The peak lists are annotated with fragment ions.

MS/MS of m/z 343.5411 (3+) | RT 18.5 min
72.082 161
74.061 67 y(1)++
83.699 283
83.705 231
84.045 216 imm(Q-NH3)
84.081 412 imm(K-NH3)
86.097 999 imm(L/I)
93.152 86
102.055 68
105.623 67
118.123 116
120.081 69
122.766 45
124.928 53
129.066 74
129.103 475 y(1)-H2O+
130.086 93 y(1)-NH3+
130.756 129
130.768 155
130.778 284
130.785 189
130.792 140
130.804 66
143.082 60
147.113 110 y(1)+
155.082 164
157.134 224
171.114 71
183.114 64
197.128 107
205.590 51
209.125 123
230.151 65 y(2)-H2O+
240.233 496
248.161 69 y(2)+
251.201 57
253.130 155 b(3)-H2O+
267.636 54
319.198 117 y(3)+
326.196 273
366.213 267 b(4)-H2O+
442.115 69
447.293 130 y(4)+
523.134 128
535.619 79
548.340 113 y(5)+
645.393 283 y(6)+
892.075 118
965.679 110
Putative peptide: QAALPTKATK (0.99)
Modifications: none | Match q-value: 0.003 | Source protein: Trinucleotide repeat-containing gene 18 protein (TNRC18, O15417) | Location: 2696-2705 | Neutral mass: 1027.601 Da

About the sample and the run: This sample is of Homo sapiens origin. Sample details: material: leukemic blasts; clinical group: acute myeloid leukemia; extract: MHC class I peptides. Sample preparation did not include digestion with a protease. Tandem mass spectra were obtained on Q Exactive HF.